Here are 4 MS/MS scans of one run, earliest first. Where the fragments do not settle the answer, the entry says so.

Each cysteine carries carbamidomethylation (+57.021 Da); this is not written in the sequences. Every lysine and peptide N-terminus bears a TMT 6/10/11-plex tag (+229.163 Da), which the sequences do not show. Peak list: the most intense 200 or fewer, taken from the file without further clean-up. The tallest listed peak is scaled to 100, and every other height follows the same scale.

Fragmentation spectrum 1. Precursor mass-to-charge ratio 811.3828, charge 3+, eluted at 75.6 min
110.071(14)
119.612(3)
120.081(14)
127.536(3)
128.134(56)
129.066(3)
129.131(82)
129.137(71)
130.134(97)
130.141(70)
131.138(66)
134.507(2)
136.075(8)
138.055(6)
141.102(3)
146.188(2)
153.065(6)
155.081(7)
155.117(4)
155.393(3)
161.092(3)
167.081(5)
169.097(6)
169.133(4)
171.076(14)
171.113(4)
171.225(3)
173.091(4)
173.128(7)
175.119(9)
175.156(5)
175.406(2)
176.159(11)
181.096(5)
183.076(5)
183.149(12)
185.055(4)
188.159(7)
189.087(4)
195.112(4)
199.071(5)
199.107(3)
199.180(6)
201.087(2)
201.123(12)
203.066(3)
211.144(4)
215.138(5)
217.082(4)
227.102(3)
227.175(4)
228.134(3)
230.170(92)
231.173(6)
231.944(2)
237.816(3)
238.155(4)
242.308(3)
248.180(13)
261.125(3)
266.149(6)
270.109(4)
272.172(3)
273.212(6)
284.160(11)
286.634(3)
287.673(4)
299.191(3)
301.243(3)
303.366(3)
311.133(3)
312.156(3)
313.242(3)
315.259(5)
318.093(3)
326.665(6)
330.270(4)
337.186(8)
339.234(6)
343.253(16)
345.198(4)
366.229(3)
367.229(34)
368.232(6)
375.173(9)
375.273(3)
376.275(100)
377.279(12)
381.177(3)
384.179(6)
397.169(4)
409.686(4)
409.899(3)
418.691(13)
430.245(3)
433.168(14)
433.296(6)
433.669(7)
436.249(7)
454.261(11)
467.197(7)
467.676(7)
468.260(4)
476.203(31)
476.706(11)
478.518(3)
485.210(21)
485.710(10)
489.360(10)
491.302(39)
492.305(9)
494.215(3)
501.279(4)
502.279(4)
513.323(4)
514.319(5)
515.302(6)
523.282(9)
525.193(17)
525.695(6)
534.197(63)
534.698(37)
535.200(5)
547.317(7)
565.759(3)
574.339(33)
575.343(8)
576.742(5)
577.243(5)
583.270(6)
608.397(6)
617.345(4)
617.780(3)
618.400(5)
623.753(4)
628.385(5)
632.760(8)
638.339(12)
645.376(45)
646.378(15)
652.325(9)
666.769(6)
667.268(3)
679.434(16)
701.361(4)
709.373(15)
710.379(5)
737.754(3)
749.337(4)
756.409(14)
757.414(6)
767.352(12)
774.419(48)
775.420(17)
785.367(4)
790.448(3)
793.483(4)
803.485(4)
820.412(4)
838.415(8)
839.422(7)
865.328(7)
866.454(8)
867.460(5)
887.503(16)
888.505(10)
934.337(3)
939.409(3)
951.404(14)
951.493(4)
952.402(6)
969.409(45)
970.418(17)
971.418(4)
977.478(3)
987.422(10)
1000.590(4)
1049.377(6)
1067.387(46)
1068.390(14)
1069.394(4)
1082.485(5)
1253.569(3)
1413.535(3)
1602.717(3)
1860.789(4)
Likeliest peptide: HSS(ph)EDSDITSLIEAM(ox)DK
Probability correct: 0.90
Close rivals: HS(ph)SEDSDITSLIEAM(ox)DK (confidence 0.10)
The doubt is over which residue is modified.
Intensity explained: 70%
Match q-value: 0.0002
Protein's organism: Homo sapiens
Peak labels (best match): 110.071 (immonium H), 128.134 (reporter), 129.131 (reporter), 129.137 (reporter), 130.134 (reporter), 130.141 (reporter), 131.138 (reporter), 161.092 (int. TS-28), 171.076 (int. TS-18), 173.091 (int. EA-28), 173.128 (int. SL-28), 183.076 (int. EA-18), 185.055 (int. DS-18), 189.087 (int. TS), 199.180 (int. LI-28), 201.087 (int. EA), 201.123 (int. SL), 203.066 (int. DS), 215.138 (int. IT), 227.175 (int. LI), 230.170 (tag ion), 231.173 (tag ion iso1), 311.133 (b(3)^2), 318.093 (int. DSD), 326.665 (b(4)-98^2), 339.234 (a(1)), 367.229 (b(1)), 368.232 (b(1) iso1), 376.275 (y(1)), 377.279 (y(1) iso1), 384.179 (b(5)-98^2), 433.168 (b(5)^2), 433.669 (b(5)^2 iso1), 436.249 (b(2)-18), 454.261 (b(2)), 467.676 (b(6)-18^2), 485.210 (b(7)-98^2), 485.710 (b(7)-98^2 iso1), 491.302 (y(2)), 492.305 (y(2) iso1), 523.282 (b(3)-98), 525.193 (b(7)-18^2), 525.695 (b(7)-18^2 iso1), 534.197 (b(7)^2), 534.698 (b(7)^2 iso1), 535.200 (b(7)^2 iso2), 574.339 (y(3)-64), 575.343 (y(3)-64 iso1), 638.339 (y(3)), 645.376 (y(4)-64), 646.378 (y(4)-64 iso1), 652.325 (b(4)-98), 709.373 (y(4)), 710.379 (y(4) iso1), 767.352 (b(5)-98), 774.419 (y(5)-64), 775.420 (y(5)-64 iso1), 820.412 (y(5)-18), 838.415 (y(5)), 839.422 (y(5) iso1), 865.328 (b(5)), 887.503 (y(6)-64), 888.505 (y(6)-64 iso1), 951.493 (y(6)), 969.409 (b(7)-98), 970.418 (b(7)-98 iso1), 971.418 (b(7)-98 iso2), 1000.590 (y(7)-64), 1049.377 (b(7)-18), 1067.387 (b(7)), 1068.390 (b(7) iso1), 1069.394 (b(7) iso2), 1082.485 (b(8)-98)

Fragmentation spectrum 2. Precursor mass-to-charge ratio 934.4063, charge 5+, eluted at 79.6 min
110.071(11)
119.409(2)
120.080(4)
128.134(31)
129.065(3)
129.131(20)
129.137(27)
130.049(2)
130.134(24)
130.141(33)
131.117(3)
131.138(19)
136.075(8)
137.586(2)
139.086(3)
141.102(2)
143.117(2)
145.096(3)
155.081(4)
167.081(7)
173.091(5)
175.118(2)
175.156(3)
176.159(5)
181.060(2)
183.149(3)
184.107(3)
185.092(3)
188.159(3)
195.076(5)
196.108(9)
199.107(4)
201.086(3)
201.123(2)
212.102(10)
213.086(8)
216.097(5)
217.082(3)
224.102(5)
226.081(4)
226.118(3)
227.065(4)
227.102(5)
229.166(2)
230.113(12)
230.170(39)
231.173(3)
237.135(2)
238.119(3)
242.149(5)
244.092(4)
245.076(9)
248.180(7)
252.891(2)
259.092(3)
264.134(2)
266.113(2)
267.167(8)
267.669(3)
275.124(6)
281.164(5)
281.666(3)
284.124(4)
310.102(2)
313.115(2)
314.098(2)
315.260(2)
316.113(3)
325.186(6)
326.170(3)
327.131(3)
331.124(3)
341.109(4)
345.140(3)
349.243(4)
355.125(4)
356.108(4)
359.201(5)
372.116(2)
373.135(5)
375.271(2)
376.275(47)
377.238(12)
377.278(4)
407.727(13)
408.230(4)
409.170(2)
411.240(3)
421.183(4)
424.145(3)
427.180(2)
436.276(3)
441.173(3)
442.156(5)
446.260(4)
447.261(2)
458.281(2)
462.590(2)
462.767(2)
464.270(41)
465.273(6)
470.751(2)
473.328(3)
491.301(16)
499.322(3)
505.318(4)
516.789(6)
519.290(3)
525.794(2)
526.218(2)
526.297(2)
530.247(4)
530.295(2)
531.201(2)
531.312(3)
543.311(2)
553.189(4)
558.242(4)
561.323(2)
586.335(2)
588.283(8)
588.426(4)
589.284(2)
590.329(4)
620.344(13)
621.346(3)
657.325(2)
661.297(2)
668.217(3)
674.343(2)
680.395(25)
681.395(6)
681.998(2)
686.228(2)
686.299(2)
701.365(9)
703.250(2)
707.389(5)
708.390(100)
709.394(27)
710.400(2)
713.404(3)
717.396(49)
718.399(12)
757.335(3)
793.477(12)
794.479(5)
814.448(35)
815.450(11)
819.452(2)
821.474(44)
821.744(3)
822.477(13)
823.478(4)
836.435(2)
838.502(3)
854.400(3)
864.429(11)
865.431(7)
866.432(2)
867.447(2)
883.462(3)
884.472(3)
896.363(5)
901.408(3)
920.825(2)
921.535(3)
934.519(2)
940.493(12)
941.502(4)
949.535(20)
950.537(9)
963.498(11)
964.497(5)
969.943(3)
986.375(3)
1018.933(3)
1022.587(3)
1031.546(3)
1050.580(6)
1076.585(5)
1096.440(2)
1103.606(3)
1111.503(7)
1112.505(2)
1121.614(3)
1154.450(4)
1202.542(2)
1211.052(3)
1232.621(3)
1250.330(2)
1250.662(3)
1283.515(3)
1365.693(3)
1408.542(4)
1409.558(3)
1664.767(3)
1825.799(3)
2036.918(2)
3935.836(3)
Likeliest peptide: FSPFLQTAEDNTQDEVAGAPADHHGPS(ph)DEEQGS(ph)PPEDK
Probability correct: 0.60
Close rivals: FSPFLQTAEDNT(ph)QDEVAGAPADHHGPSDEEQGS(ph)PPEDK (confidence 0.30)
The doubt is over which residue is modified.
Protein's organism: Homo sapiens
Peak labels (best match): 110.071 (immonium H), 120.080 (immonium F), 128.134 (reporter), 129.065 (int. AG), 129.131 (reporter), 129.137 (reporter), 130.134 (reporter), 130.141 (reporter), 131.138 (reporter), 145.096 (int. TA-28), 155.081 (int. GP), 167.081 (int. SP-18), 173.091 (int. TA), 185.092 (int. SP), 199.107 (int. PE-28), 201.086 (int. AE), 212.102 (int. QT-18), 216.097 (int. NT), 217.082 (int. ED-28), 226.118 (int. GAP), 227.065 (int. ED-18), 227.102 (int. PE), 230.113 (int. QT), 230.170 (tag ion), 231.173 (tag ion iso1), 242.149 (int. LQ), 244.092 (int. QD), 245.076 (int. ED), 259.092 (int. EE), 275.124 (int. HH), 284.124 (int. PAD), 313.115 (int. DNT-18), 316.113 (int. AED), 327.131 (int. TQD-18), 331.124 (int. DNT), 345.140 (int. TQD), 349.243 (a(1)), 355.125 (int. QDE-18), 359.201 (y(4)^2), 373.135 (int. QDE), 376.275 (y(1)), 377.238 (b(1)), 377.278 (y(1) iso1), 407.727 (y(5)^2), 408.230 (y(5)^2 iso1), 421.183 (int. PADH), 436.276 (a(2)), 446.260 (b(2)-18), 447.261 (b(2)-18 iso1), 464.270 (b(2)), 465.273 (b(2) iso1), 470.751 (y(7)-98^2), 491.301 (y(2)), 543.311 (b(3)-18), 558.242 (int. PADHH), 561.323 (b(3)), 620.344 (y(3)), 621.346 (y(3) iso1), 680.395 (a(4)), 681.395 (a(4) iso1), 708.390 (b(4)), 709.394 (b(4) iso1), 710.400 (b(4) iso2), 717.396 (y(4)), 718.399 (y(4) iso1), 793.477 (a(5)), 794.479 (a(5) iso1), 814.448 (y(5)), 815.450 (y(5) iso1), 821.474 (b(5)), 822.477 (b(5) iso1), 823.478 (b(5) iso2), 883.462 (y(6)-98), 884.472 (y(6)-98 iso1), 921.535 (a(6)), 940.493 (y(7)-98), 941.502 (y(7)-98 iso1), 949.535 (b(6)), 950.537 (b(6) iso1), 1018.933 (y(16)-98^2), 1022.587 (a(7)), 1050.580 (b(7)), 1103.606 (b(8)-18), 1121.614 (b(8)), 1365.693 (b(10))

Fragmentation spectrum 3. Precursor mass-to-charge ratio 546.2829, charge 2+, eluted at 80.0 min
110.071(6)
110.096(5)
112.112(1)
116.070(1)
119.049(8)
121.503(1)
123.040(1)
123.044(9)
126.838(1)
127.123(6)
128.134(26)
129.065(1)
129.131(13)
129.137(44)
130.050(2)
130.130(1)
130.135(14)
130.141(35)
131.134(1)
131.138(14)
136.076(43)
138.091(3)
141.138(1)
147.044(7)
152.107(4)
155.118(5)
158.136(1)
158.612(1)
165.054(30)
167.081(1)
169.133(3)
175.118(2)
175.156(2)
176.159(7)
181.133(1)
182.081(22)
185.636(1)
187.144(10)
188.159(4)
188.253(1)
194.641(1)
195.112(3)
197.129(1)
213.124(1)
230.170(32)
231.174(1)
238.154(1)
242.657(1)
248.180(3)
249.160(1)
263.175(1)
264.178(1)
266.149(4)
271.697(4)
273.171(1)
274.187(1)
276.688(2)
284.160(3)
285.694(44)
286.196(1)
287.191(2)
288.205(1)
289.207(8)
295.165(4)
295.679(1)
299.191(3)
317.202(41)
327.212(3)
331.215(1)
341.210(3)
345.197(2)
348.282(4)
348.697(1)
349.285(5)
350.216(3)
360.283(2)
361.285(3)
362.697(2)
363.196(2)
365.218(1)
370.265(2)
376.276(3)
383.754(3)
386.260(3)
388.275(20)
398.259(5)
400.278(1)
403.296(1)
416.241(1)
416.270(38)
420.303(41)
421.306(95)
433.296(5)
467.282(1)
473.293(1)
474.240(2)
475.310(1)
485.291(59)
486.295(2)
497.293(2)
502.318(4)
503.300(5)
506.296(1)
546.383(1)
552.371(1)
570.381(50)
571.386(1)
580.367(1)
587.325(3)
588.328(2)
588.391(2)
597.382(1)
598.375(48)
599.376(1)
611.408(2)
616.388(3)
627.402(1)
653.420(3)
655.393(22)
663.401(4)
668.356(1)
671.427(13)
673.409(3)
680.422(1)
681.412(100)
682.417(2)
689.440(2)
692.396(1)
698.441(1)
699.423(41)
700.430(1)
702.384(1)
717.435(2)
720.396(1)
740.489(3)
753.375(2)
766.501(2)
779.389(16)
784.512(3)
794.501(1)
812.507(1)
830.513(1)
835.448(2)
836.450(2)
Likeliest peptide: SVSLT(ph)IY
Probability correct: 0.95
Close rivals: SVS(ph)LTIY (confidence 0.05)
The doubt is over which residue is modified.
Intensity explained: 46%
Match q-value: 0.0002
Protein's organism: Homo sapiens
Peak labels (best match): 127.123 (reporter), 128.134 (reporter), 129.131 (reporter), 129.137 (reporter), 130.130 (reporter), 130.135 (reporter), 130.141 (reporter), 131.134 (reporter), 131.138 (reporter), 136.076 (immonium Y), 182.081 (y(1)), 230.170 (tag ion), 231.174 (tag ion iso1), 289.207 (a(1)), 295.165 (y(2)), 317.202 (b(1)), 388.275 (a(2)), 398.259 (b(2)-18), 416.270 (b(2)), 475.310 (a(3)), 485.291 (b(3)-18), 486.295 (b(3)-18 iso1), 497.293 (precursor-98^2), 503.300 (b(3)), 588.391 (a(4)), 598.375 (b(4)-18), 599.376 (b(4)-18 iso1), 616.388 (b(4)), 699.423 (b(5)-98), 700.430 (b(5)-98 iso1), 779.389 (b(5)-18), 812.507 (b(6)-98)

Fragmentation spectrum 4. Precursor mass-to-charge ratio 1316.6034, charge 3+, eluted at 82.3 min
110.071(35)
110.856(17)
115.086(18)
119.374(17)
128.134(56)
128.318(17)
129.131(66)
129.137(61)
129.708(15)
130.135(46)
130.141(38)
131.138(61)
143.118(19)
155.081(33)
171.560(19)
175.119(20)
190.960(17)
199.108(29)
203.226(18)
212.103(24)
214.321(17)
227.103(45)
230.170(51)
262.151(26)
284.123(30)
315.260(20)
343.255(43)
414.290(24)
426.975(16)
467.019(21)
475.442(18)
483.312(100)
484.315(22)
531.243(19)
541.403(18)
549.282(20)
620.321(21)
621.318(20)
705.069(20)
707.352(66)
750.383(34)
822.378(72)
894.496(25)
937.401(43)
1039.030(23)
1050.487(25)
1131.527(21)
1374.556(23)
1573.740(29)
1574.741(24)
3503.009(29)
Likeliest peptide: LAS(ph)PSGSTSSGLEVVAPEGTS(ph)APGGGPGTLDDSATICR
Probability correct: 0.25
Close rivals: LAS(ph)PSGSTSSGLEVVAPEGT(ph)SAPGGGPGTLDDSATICR (confidence 0.15); LAS(ph)PSGSTSS(ph)GLEVVAPEGTSAPGGGPGTLDDSATICR (confidence 0.10); LAS(ph)PSGSTS(ph)SGLEVVAPEGTSAPGGGPGTLDDSATICR (confidence 0.10)
The doubt is over which residue is modified.
Peak labels (best match): 128.134 (reporter), 129.131 (reporter), 129.137 (reporter), 130.135 (reporter), 130.141 (reporter), 131.138 (reporter), 155.081 (int. PG), 175.119 (y(1)), 199.108 (int. PE-28), 212.103 (int. PGG), 227.103 (int. PE), 230.170 (tag ion), 284.123 (int. PEG), 315.260 (a(1)), 343.255 (b(1)), 414.290 (b(2)), 483.312 (b(3)-98), 484.315 (b(3)-98 iso1), 549.282 (y(4)), 620.321 (y(5)), 707.352 (y(6)), 822.378 (y(7)), 937.401 (y(8)), 1050.487 (y(9)), 1573.740 (y(16)), 1574.741 (y(16) iso1)

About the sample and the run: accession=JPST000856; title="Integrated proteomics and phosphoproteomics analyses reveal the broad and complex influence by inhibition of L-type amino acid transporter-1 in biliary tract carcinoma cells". The material is from Homo sapiens. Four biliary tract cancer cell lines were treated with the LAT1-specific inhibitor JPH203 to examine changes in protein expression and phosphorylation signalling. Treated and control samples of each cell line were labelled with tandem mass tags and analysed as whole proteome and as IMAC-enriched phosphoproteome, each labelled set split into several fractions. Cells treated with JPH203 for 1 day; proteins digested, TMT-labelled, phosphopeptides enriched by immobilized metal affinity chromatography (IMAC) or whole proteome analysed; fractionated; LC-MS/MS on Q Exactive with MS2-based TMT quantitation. The peptides result from digestion with trypsin. Data acquired on Q Exactive.